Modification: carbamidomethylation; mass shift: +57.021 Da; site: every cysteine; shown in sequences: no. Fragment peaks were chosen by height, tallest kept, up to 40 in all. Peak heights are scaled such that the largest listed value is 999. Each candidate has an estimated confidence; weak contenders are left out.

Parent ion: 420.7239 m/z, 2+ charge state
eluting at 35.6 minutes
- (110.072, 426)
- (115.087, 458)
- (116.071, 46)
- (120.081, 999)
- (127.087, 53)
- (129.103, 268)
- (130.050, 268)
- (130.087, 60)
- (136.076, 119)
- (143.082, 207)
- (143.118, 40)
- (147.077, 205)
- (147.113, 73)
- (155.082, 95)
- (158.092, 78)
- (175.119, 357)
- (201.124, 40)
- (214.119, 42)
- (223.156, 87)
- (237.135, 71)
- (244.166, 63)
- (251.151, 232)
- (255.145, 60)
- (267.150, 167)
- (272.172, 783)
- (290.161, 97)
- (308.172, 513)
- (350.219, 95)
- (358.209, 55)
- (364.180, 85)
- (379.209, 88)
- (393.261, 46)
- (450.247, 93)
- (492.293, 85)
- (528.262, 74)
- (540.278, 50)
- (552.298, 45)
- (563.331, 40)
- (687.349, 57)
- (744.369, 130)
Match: AAAVHLMQ (near certain, 99%)
PTMs: none
Molecular formula: C36H61N11O10S
Error: +1.1 ppm
Bond coverage: 6 of 7
From protein: Tetratricopeptide repeat protein 38 (Ttc38, A3KMP2)
Species: Mus musculus
Observed mass: 839.433 Da
What each peak is: 147.08 -> y1, 528.26 -> y4, 143.08 -> b2, 214.12 -> b3, 450.25 -> b5, 563.33 -> b6, 130.05 -> y1-NH3, 115.09 -> a2, 308.17 -> internal AVH, 350.22 -> internal VHL, 379.21 -> internal AAVH, 110.07 -> Imm-H

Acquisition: Origin (species): Mus musculus. Conditions of this sample: strain: C57BL/6J; material: isolated lung alveolar type 2 cells; genotype: Sftpc I73T knock-in with Emc3 deletion in AT2 cells (I73T/CreERT;Emc3 flox/flox). The digestion used trypsin. Spectra from Q Exactive HF, fragmentation method HCD.